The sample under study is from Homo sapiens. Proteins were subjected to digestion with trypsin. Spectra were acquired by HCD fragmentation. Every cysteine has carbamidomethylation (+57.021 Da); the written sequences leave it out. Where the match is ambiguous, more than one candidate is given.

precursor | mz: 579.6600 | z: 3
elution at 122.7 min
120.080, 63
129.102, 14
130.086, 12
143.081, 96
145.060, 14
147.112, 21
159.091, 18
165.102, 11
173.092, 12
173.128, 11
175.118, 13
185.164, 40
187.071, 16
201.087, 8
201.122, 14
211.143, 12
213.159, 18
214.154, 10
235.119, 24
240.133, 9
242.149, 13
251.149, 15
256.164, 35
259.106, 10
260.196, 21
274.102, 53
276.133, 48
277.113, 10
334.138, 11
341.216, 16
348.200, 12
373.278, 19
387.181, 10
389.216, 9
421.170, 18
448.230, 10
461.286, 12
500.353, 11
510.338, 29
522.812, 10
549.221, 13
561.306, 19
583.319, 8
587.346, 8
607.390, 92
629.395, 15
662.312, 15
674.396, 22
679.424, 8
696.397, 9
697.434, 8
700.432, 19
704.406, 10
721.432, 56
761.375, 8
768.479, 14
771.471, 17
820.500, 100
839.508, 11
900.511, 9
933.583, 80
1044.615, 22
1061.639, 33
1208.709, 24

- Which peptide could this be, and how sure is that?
  (carb)-VLSGEFQIVNPHLLK
Est. probability: 0.99

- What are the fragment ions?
  120.080 → immonium F
129.102 → y1-18
130.086 → y1-17
143.081 → b1
145.060 → internal-SG
147.112 → y1
173.128 → internal-LS-28
185.164 → internal-IV-28
187.071 → internal-GE
201.122 → internal-LS
213.159 → internal-IV
214.154 → internal-QI-28
235.119 → internal-PH
242.149 → internal-QI
251.149 → internal-HL
256.164 → b2
260.196 → y2
274.102 → internal-SGE
276.133 → internal-FQ
334.138 → internal-GEF
341.216 → internal-QIV
348.200 → internal-PHL
373.278 → y3
389.216 → internal-FQI
421.170 → internal-SGEF
448.230 → internal-VNPH
461.286 → internal-PHLL
510.338 → y4
522.812 → y9-17(2+)
607.390 → y5
704.406 → y6-17
721.432 → y6
820.500 → y7
933.583 → y8
1044.615 → y9-17
1061.639 → y9
1208.709 → y10

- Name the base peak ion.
  The ion y7 gives the peak at m/z 820.500; it corresponds to the last 7 residues (VNPHLLK), charge 1+.

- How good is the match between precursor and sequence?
  The calculated m/z is 579.6613, so the error is -2.3 ppm.